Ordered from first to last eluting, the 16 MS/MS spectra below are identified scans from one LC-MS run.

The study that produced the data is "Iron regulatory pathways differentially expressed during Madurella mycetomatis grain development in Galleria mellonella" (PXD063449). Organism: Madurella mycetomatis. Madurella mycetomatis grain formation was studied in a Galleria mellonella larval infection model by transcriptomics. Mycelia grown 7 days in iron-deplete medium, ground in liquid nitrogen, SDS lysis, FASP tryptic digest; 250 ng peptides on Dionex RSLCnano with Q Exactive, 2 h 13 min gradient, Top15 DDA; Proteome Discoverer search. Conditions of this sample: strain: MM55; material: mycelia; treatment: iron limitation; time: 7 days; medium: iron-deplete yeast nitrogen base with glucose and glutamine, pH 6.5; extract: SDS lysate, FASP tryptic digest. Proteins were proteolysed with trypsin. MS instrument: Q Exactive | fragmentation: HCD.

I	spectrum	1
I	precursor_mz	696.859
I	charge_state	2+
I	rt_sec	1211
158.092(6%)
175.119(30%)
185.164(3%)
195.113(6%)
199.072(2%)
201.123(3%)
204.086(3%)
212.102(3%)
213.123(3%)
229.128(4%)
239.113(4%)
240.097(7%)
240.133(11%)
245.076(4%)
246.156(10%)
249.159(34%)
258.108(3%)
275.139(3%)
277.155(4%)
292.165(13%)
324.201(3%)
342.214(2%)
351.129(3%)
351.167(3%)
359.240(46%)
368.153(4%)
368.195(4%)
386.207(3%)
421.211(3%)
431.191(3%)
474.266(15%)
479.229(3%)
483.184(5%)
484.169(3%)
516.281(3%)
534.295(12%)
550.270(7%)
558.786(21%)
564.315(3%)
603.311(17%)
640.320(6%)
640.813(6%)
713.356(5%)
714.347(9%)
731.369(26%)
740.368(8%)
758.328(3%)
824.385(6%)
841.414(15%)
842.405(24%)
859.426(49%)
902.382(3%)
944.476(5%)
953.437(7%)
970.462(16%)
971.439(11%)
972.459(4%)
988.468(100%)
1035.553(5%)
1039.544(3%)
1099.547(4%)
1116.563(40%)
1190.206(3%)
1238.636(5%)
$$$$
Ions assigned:
mz,ion
175.119,y1 +R
246.156,y2 +A
359.240,y3 +L
474.266,y4 +D
603.311,y5 +E
731.369,y6 +Q
859.426,y7 +Q
988.468,y8 +E
1116.563,y9 +K
558.786,y9²⁺
640.320,y10²⁺ +Y
277.155,b2 +LY
534.295,b4 +KE
158.092,y1-NH3
229.128,y2-NH3
342.214,y3-NH3
713.356,y6-H2O
714.347,y6-NH3
841.414,y7-H2O
842.405,y7-NH3
421.211,y7-H2O²⁺
970.462,y8-H2O
971.439,y8-NH3
1099.547,y9-NH3
550.270,y9-NH3²⁺
516.281,b4-H2O
249.159,a2
240.097,int(EQ-H2O)
245.076,int(ED)
258.108,int(EQ)
292.165,int(YK)
368.195,int(KEQ-H2O)
386.207,int(KEQ)
Top candidate: LYKEQQEDLAR 99%
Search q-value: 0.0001
Organism: Madurella mycetomatis
Order taken from the database: none

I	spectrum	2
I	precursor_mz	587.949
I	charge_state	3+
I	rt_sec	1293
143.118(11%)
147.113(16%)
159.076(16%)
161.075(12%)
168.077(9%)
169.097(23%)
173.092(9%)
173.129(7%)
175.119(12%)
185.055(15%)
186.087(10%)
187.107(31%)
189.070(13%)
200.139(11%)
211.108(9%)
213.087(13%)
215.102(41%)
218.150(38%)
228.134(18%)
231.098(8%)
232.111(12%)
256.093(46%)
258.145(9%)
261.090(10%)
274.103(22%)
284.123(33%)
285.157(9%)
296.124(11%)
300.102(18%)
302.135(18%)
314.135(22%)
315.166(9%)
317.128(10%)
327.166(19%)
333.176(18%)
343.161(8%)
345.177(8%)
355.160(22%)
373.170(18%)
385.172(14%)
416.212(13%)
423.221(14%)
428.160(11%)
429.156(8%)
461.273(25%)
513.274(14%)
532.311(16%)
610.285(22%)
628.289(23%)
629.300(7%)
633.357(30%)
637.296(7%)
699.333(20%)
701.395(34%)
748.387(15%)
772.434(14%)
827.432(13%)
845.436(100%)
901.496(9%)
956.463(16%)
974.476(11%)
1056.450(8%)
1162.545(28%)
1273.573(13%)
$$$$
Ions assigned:
mz,ion
147.113,y1 +K
218.150,y2 +A
333.176,y3 +D
461.273,y4 +K
532.311,y5 +A
633.357,y6 +T
748.387,y7 +D
845.436,y8 +P
423.221,y8²⁺
974.476,y9 +E
1162.545,y11 +GM
215.102,b2 +VD
302.135,b3 +S
373.170,b4 +A
200.139,y2-H2O
315.166,y3-H2O
258.145,y5-NH3²⁺
827.432,y8-H2O
956.463,y9-H2O
1273.573,y12-NH3
637.296,y12-NH3²⁺
284.123,b3-H2O
355.160,b4-H2O
187.107,a2
345.177,a4
159.076,int(SA)
161.075,int(GM-CO)
173.092,int(TA)
186.087,int(QG)
189.070,int(GM)
213.087,int(PD)
228.134,int(VQ)
256.093,int(DSA-H2O)
261.090,int(ME)
274.103,int(DSA)
285.157,int(VQG)
296.124,int(PDT-H2O)
314.135,int(PDT)
317.128,int(QGM)
385.172,int(PDTA)
416.212,int(DTAK)
Top candidate: VDSAVQGMEPDTAKDAK 99%
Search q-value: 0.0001
Organism: Madurella mycetomatis
Order taken from the database: V1-D2, V5-Q6, G7-M8

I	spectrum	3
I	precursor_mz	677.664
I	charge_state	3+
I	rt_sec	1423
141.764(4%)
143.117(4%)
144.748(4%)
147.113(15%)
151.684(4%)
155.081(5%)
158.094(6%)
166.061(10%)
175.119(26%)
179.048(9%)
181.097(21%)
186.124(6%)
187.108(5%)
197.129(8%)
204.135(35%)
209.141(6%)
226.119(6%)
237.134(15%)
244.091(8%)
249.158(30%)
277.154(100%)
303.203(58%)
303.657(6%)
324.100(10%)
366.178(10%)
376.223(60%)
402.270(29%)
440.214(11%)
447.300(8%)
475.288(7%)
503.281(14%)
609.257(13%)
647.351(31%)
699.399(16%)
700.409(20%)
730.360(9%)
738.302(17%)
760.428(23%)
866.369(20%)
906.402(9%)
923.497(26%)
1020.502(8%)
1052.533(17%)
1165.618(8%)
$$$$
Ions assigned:
mz,ion
175.119,y1 +R
647.351,y5
760.428,y6 +L
923.497,y7 +Y
1052.533,y8 +E
1165.618,y9 +I
237.134,b2 +VH
366.178,b3 +E
609.257,b5 +NE
738.302,b6 +E
866.369,b7 +Q
158.094,y1-NH3
209.141,a2
Top candidate: VHENEEQIEYLTNEKR 99%
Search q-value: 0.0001
Organism: Madurella mycetomatis
Order taken from the database: V1-H2, N4-E5, T12-K15

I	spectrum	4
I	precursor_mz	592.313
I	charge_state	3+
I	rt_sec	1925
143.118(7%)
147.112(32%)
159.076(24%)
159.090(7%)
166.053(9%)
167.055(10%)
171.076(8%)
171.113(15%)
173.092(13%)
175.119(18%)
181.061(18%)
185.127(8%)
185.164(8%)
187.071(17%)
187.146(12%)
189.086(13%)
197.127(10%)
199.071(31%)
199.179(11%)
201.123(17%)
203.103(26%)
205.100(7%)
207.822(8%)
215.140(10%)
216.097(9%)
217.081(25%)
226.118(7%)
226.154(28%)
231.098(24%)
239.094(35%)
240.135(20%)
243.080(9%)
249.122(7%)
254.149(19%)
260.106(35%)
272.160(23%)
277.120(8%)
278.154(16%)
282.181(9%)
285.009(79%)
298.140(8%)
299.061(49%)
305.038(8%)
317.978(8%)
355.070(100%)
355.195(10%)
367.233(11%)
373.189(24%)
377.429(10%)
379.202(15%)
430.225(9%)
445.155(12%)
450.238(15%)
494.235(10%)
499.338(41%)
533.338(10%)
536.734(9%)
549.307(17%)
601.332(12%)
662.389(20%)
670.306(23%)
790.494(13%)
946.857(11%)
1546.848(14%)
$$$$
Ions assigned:
mz,ion
147.112,y1 +K
278.154,y2 +M
379.202,y3 +T
450.238,y4 +A
549.307,y5 +V
662.389,y6 +I
790.494,y7 +K
217.081,b2 +ES
199.071,b2-H2O
298.140,b3-H2O
189.086,a2
Top candidate: ESVPKEDAEKIVATMK 99%
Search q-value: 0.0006
Organism: Madurella mycetomatis
Order taken from the database: E1-S2, V3-E9

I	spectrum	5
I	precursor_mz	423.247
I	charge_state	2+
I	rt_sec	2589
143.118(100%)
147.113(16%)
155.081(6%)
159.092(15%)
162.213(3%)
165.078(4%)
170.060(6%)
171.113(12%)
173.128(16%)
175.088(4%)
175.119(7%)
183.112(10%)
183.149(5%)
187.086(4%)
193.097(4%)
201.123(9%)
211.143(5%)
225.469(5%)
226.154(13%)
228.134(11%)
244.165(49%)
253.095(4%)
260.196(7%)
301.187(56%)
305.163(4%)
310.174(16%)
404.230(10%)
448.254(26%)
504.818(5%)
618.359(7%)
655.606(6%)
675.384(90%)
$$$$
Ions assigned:
mz,ion
147.113,y1 +K
244.165,y2 +P
301.187,y3 +G
448.254,y4 +F
618.359,y6 +GL
675.384,y7 +G
171.113,b2 +GL
228.134,b3 +G
226.154,y2-H2O
143.118,a2
155.081,int(GP)
Top candidate: GLGGLFGPK 99%
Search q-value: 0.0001
Organism: Madurella mycetomatis
Order taken from the database: G1-L2, G4-L5

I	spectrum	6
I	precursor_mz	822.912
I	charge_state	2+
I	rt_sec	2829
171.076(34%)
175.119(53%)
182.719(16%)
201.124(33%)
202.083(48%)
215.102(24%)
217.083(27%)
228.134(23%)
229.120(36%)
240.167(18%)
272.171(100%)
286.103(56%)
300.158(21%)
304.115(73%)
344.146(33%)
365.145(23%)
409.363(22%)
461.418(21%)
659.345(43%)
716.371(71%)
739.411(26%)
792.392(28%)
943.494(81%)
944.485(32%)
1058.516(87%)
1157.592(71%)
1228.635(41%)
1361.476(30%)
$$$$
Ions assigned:
mz,ion
175.119,y1 +R
659.345,y7
716.371,y8 +G
943.494,y10 +NL
1058.516,y11 +D
1157.592,y12 +V
1228.635,y13 +A
304.115,b3 +STD
171.076,b2-H2O
286.103,b3-H2O
201.124,int(DL-CO)
215.102,int(VD)
217.083,int(TD)
228.134,int(NL)
229.120,int(DL)
300.158,int(DLA)
Top candidate: STDLAVDNLGGAEIGGR 99%
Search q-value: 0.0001
Organism: Madurella mycetomatis
Order taken from the database: S1-D3, N8-L9, G11-G16

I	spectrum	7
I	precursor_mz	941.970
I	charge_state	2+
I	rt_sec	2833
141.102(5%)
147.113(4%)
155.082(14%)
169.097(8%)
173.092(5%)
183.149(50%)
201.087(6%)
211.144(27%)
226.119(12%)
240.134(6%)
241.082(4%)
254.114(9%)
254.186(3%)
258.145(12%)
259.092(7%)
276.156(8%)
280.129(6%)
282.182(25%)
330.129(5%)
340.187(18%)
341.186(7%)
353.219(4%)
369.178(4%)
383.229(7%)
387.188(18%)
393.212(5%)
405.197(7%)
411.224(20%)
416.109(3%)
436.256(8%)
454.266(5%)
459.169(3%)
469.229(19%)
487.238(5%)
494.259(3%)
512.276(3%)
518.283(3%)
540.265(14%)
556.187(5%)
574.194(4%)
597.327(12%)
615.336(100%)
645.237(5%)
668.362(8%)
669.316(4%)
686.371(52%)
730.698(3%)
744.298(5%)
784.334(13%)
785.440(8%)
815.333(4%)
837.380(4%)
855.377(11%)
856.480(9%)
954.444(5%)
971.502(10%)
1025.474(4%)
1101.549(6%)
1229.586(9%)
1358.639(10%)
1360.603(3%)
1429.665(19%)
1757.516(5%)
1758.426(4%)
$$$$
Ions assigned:
mz,ion
147.113,y1 +K
276.156,y2 +E
405.197,y3 +E
518.283,y4 +L
615.336,y5 +P
686.371,y6 +A
785.440,y7 +V
856.480,y8 +A
971.502,y9 +D
1229.586,y11 +EE
1358.639,y12 +E
1429.665,y13 +A
173.092,b2 +AT
341.186,b4 +AP
454.266,b5 +I
258.145,y2-H2O
387.188,y3-H2O
597.327,y5-H2O
668.362,y6-H2O
155.082,b2-H2O
226.119,b3-H2O
436.256,b5-H2O
141.102,int(AP-CO)
169.097,int(AP)
183.149,int(PI-CO)
201.087,int(AE)
211.144,int(PI)
241.082,int(EE-H2O)
259.092,int(EE)
282.182,int(API)
330.129,int(AEE)
340.187,int(PLE)
353.219,int(APIA)
383.229,int(TAPI)
411.224,int(PIAE)
459.169,int(AEEE)
469.229,int(PLEE)
540.265,int(PIAEE)
Top candidate: ATAPIAEEEDAVAPLEEK 99%
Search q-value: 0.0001
Organism: Madurella mycetomatis
Order taken from the database: A1-T2, A3-P4

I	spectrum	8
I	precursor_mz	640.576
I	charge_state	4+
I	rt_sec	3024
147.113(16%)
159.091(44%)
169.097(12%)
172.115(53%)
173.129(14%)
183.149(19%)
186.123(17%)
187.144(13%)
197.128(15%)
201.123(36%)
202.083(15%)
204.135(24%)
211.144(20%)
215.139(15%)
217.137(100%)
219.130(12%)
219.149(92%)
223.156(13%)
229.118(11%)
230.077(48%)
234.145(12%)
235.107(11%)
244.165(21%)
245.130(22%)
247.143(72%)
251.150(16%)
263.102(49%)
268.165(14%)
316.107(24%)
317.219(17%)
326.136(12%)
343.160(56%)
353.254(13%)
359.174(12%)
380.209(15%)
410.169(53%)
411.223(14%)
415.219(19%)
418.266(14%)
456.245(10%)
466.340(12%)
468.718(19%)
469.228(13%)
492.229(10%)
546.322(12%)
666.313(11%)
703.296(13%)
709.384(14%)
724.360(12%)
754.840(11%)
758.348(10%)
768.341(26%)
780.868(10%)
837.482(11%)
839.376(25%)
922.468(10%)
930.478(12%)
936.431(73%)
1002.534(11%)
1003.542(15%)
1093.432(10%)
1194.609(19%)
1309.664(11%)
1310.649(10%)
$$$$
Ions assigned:
mz,ion
147.113,y1 +K
204.135,y2 +G
317.219,y3 +I
418.266,y4 +T
546.322,y6 +GA
709.384,y7 +Y
837.482,y8 +K
1194.609,y12
1309.664,y13 +D
780.868,y15²⁺ +NH
930.478,y18²⁺ +TVV
245.130,b2 +ML
359.174,b3 +N
186.123,y2-H2O
201.123,y4-NH3²⁺
217.137,a2
343.160,int(LND)
456.245,int(LNDI)
Top candidate: MLNDIITVVNHDGANDKYGATIGK 99%
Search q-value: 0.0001
Organism: Madurella mycetomatis
Order taken from the database: M1-L2, D4-I6, T7-V9, N10-H11, G13-D16, G19-A20

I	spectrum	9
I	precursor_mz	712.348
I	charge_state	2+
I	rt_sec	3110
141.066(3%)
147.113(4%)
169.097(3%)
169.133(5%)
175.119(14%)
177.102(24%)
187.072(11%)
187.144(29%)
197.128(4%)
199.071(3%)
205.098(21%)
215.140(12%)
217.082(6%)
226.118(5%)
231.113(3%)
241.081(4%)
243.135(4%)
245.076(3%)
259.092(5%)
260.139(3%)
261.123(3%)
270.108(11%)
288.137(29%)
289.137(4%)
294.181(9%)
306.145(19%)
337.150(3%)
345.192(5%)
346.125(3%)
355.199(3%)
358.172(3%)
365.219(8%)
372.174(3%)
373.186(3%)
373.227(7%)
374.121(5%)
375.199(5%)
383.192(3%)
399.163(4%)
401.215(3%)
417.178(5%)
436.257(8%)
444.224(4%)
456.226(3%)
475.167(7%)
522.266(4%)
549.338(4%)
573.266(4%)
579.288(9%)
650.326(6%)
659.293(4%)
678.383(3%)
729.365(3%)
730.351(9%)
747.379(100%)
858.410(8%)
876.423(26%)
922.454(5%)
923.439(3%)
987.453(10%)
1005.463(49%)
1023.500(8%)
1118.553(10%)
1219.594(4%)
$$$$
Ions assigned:
mz,ion
147.113,y1 +K
294.181,y2 +F
365.219,y3 +A
436.257,y4 +A
549.338,y5 +I
678.383,y6 +E
922.454,y8 +DE
1023.500,y9 +T
187.072,b2 +AD
270.108,b3-H2O
383.192,b4-H2O
Top candidate: ADTLTDEEIAAFK 90%
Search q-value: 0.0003
Organism: Madurella mycetomatis
Order taken from the database: A1-D2, T3-L4, D6-E7

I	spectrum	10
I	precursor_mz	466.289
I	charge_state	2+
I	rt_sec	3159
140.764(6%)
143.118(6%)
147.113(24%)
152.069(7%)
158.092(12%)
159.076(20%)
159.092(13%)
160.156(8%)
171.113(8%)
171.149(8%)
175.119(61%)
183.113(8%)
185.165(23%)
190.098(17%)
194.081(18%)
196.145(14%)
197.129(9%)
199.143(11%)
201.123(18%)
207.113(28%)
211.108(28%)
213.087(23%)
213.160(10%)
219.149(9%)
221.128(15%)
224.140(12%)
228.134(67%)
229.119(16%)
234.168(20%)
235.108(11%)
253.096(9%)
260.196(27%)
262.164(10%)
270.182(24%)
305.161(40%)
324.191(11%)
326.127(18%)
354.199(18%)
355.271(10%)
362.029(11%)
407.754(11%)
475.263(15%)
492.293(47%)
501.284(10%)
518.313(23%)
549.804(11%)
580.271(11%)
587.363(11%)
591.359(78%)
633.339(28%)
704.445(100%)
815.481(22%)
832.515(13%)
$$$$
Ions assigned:
mz,ion
175.119,y1 +R
492.293,y4 +GIF
591.359,y5 +V
704.445,y6 +L
228.134,b2 +VQ
158.092,y1-NH3
305.161,y2-NH3
475.263,y4-NH3
815.481,y7-NH3
211.108,b2-NH3
324.191,b3-NH3
143.118,int(GI-CO)
171.113,int(GI)
185.165,int(LV-CO)
213.160,int(LV)
270.182,int(LVG)
Top candidate: VQLVGIFR 99%
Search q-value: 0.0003
Organism: Madurella mycetomatis
Order taken from the database: V1-Q2, G5-F7

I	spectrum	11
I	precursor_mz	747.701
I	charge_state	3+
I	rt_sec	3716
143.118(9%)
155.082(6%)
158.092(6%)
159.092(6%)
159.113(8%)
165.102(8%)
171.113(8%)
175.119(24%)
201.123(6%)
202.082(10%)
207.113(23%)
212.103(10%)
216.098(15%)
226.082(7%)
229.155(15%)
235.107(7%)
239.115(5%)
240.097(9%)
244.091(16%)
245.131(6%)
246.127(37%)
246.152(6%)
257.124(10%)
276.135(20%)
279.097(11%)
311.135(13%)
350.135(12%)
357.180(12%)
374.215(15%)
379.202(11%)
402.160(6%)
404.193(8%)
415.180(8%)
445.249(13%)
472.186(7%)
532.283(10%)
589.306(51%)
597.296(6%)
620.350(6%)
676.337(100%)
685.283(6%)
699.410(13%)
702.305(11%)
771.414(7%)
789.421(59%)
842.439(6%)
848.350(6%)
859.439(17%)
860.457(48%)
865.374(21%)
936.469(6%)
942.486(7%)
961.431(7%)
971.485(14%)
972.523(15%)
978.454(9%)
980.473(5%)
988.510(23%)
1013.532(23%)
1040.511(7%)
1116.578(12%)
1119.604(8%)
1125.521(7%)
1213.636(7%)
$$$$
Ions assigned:
mz,ion
175.119,y1 +R
374.215,y4 +GAA
445.249,y5 +A
532.283,y6 +S
589.306,y7 +G
676.337,y8 +S
789.421,y9 +L
860.457,y10 +A
988.510,y11 +Q
1116.578,y12 +Q
171.113,b2 +VA
702.305,b8
865.374,b9 +Y
978.454,b10 +L
1125.521,b11 +F
158.092,y1-NH3
771.414,y9-H2O
971.485,y11-NH3
685.283,b8-NH3
961.431,b10-NH3
143.118,a2
201.123,int(LS)
202.082,int(SN)
216.098,int(GSA)
244.091,int(AGD)
257.124,int(QQ)
276.135,int(FQ)
404.193,int(FQQ)
Top candidate: VAGDSASNYLFQQALSGSAGAAR 99%
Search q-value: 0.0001
Organism: Madurella mycetomatis
Order taken from the database: V1-A2, G3-N8, G20-A22

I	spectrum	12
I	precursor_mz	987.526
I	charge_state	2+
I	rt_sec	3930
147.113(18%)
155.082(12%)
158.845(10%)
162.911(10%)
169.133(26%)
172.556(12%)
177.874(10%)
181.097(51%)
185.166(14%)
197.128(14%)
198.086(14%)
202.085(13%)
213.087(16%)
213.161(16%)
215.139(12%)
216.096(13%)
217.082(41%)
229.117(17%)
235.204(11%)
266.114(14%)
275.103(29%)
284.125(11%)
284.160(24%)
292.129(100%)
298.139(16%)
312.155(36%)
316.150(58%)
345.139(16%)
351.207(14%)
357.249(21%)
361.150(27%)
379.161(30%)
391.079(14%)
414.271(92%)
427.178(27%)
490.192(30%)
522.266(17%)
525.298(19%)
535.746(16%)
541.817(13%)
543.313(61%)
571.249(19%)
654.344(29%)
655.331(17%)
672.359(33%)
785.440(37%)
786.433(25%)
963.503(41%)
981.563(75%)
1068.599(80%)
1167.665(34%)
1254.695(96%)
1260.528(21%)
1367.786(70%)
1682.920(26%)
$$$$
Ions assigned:
mz,ion
147.113,y1 +K
357.249,y3 +PL
414.271,y4 +G
543.313,y5 +E
672.359,y6 +E
785.440,y7 +L
981.563,y9 +PV
1068.599,y10 +S
1167.665,y11 +V
1254.695,y12 +S
1367.786,y13 +L
1682.920,y16 +SEV
292.129,b2 +YQ
379.161,b3 +S
525.298,y5-H2O
654.344,y6-H2O
655.331,y6-NH3
275.103,b2-NH3
361.150,b3-H2O
490.192,b4-H2O
155.082,int(GP)
169.133,int(PV-CO)
185.166,int(VL-CO)
197.128,int(PV)
198.086,int(QS-H2O)
213.161,int(VL)
216.096,int(QS)
217.082,int(SE)
229.117,int(EV)
266.114,int(EGP-H2O)
284.125,int(EGP)
284.160,int(VSP)
298.139,int(SEV-H2O)
316.150,int(SEV)
345.139,int(QSE)
Top candidate: YQSEVLSVSPVLEEGPLK 99%
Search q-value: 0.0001
Organism: Madurella mycetomatis
Order taken from the database: Y1-Q2, E4-V5, P10-V11, P16-L17

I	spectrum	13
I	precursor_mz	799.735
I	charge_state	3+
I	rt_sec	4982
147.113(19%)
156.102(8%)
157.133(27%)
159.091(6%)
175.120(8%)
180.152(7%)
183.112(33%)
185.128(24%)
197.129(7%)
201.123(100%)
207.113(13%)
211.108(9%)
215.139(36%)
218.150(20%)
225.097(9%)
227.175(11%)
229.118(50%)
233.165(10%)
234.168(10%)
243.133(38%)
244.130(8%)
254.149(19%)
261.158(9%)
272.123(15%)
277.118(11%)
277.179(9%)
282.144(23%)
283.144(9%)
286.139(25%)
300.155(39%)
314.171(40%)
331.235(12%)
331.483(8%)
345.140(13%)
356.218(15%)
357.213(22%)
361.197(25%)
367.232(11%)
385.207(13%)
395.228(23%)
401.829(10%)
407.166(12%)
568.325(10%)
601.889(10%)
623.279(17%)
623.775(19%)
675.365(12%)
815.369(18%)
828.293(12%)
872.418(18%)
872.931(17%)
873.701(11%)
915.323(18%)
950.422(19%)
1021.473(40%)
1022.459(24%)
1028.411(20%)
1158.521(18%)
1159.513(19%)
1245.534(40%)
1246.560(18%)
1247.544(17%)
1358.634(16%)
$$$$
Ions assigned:
mz,ion
147.113,y1 +K
218.150,y2 +A
331.235,y3 +I
675.365,y6 +TQD
950.422,y8 +C[Carbamidomethyl]D
1158.521,y10 +HA
623.279,y11²⁺ +S
1358.634,y12 +I
229.118,b2 +EV
300.155,b3 +A
211.108,b2-H2O
282.144,b3-H2O
395.228,b4-H2O
201.123,a2
272.123,int(GDV)
286.139,int(LGD)
314.171,int(AIE)
345.140,int(DTQ)
356.218,int(IEI)
385.207,int(LGDV)
623.775,y11²⁺ isotope
Top candidate: EVAIEILGDVISHAC[Carbamidomethyl]DTQDIAK 99%
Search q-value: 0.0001
Organism: Madurella mycetomatis
Order taken from the database: E1-V2, I4-V10, H13-A14, C15-D16, T17-D19

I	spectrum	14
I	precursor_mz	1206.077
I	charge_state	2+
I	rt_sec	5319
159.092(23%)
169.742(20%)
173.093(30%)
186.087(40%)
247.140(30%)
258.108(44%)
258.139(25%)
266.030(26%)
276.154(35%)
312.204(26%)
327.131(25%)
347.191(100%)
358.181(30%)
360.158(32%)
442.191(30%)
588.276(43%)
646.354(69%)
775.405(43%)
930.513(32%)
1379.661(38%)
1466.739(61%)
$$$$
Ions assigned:
mz,ion
276.154,y2 +EK
347.191,y3 +A
646.354,y5 +WI
775.405,y6 +E
1379.661,y11
1466.739,y12 +S
173.093,b2 +AT
186.087,int(GQ)
258.108,int(QE)
360.158,int(MEV)
159.092,imm. W
Top candidate: ATGQEMEVVSQESFLEWIAEK 90%
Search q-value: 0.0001
Organism: Madurella mycetomatis
Order taken from the database: A1-T2, G3-V9, Q11-L15, W17-I18, E20-K21

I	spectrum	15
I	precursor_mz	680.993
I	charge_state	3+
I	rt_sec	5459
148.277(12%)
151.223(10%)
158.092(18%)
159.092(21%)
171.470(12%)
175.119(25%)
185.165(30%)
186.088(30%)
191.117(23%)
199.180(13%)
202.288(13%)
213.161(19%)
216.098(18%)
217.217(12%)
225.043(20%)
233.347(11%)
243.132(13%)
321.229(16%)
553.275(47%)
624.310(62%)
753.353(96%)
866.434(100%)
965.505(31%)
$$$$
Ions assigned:
mz,ion
175.119,y1 +R
553.275,y4 +YNT
624.310,y5 +A
753.353,y6 +E
866.434,y7 +L
965.505,y8 +V
158.092,y1-NH3
191.117,a2
185.165,int(LV-CO)
213.161,int(LV)
216.098,int(NT)
243.132,int(LE)
159.092,imm. W
Top candidate: AFQDEWDALVLEAYNTR 90%
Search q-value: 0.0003
Organism: Madurella mycetomatis
Order taken from the database: A1-L9, Y14-T16

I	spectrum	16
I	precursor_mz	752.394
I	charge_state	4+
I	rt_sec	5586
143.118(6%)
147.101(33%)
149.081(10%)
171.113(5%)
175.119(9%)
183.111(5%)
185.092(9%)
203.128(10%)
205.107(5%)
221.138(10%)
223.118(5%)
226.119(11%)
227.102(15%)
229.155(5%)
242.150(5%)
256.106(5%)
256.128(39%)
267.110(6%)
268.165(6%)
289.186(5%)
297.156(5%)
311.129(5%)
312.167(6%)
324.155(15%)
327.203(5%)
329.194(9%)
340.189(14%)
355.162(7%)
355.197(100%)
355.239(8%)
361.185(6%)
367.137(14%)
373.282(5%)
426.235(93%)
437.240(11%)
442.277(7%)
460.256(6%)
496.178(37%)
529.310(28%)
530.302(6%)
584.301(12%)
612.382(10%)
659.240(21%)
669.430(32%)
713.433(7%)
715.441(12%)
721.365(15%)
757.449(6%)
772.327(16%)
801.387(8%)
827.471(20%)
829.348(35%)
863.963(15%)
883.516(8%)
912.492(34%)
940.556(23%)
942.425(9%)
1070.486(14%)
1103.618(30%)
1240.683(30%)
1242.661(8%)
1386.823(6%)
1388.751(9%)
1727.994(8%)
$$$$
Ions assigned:
mz,ion
175.119,y1 +R
329.194,y3 +GP
442.277,y4 +I
612.382,y6 +GL
713.433,y7 +T
827.471,y8 +N
940.556,y9 +L
1103.618,y10 +Y
1240.683,y11 +H
863.963,y15²⁺
912.492,y16²⁺ +P
367.137,b3 +DNH
496.178,b4 +E
659.240,b5 +Y
772.327,b6 +L
829.348,b7 +G
942.425,b8 +L
1070.486,b9 +Q
312.167,y3-NH3
268.165,int(IGP)
324.155,int(PPE)
340.189,int(PEL)
437.240,int(LPPE)
721.365,int(PPELFH)
Top candidate: DNHEYLGLQLPPELFHYLNTGLIGPR 99%
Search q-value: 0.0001
Organism: Madurella mycetomatis
Order taken from the database: D1-H3, P12-F15, G21-L22, G24-P25